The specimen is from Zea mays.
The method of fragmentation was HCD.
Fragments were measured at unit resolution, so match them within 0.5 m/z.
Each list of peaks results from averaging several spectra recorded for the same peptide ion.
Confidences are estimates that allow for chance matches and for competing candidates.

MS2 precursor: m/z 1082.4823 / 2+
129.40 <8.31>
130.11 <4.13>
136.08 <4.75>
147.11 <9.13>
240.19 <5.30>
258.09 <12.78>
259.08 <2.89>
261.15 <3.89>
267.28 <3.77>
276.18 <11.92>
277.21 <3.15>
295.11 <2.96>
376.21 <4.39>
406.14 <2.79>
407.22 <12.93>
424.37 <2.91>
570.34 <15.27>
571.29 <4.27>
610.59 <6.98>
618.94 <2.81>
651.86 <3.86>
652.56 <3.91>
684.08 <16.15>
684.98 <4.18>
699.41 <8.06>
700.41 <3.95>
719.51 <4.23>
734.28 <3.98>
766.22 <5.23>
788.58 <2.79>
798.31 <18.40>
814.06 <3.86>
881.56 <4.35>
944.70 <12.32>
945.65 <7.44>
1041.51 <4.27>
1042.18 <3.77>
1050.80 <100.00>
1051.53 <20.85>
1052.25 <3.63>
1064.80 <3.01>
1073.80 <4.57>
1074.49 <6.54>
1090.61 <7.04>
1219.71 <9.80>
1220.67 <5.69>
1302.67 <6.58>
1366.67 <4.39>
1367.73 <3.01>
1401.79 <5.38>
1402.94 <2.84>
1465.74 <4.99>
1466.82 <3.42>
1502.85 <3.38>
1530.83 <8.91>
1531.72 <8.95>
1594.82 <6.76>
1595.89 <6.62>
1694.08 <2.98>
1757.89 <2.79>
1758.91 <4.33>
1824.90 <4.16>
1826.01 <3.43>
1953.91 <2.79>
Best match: LAEQAERYEEM[+15.9949]VEYMEK
Reliability: 99%
Other contenders: none in contention
Modifications: oxidation on M11; Share of listed intensity explained: 39%
Peak assignments:
129.40 <8.31> [y_1-H2O]
130.11 <4.13> [y_1-NH3]
136.08 <4.75> [imm. Y]
147.11 <9.13> [y_1]
240.19 <5.30> [none]
258.09 <12.78> [y_2-H2O]
259.08 <2.89> [none]
261.15 <3.89> [none]
267.28 <3.77> [none]
276.18 <11.92> [y_2]
277.21 <3.15> [none]
295.11 <2.96> [none]
376.21 <4.39> [none]
406.14 <2.79> [none]
407.22 <12.93> [y_3]
424.37 <2.91> [b_4-H2O]
570.34 <15.27> [y_4]
571.29 <4.27> [y_4 13C]
610.59 <6.98> [none]
618.94 <2.81> [none]
651.86 <3.86> [none]
652.56 <3.91> [none]
684.08 <16.15> [y_10^2 or b_11^2]
684.98 <4.18> [none]
699.41 <8.06> [y_5]
700.41 <3.95> [y_5 13C]
719.51 <4.23> [none]
734.28 <3.98> [none]
766.22 <5.23> [none]
788.58 <2.79> [none]
798.31 <18.40> [y_6 or b_7]
814.06 <3.86> [none]
881.56 <4.35> [none]
944.70 <12.32> [none]
945.65 <7.44> [none]
1041.51 <4.27> [none]
1042.18 <3.77> [none]
1050.80 <100.00> [none]
1051.53 <20.85> [none]
1052.25 <3.63> [none]
1064.80 <3.01> [none]
1073.80 <4.57> [none]
1074.49 <6.54> [y_8]
1090.61 <7.04> [b_9]
1219.71 <9.80> [b_10]
1220.67 <5.69> [b_10 13C]
1302.67 <6.58> [none]
1366.67 <4.39> [none]
1367.73 <3.01> [none]
1401.79 <5.38> [none]
1402.94 <2.84> [none]
1465.74 <4.99> [b_12]
1466.82 <3.42> [b_12 13C]
1502.85 <3.38> [none]
1530.83 <8.91> [none]
1531.72 <8.95> [none]
1594.82 <6.76> [b_13]
1595.89 <6.62> [b_13 13C]
1694.08 <2.98> [none]
1757.89 <2.79> [b_14]
1758.91 <4.33> [none]
1824.90 <4.16> [none]
1826.01 <3.43> [none]
1953.91 <2.79> [none]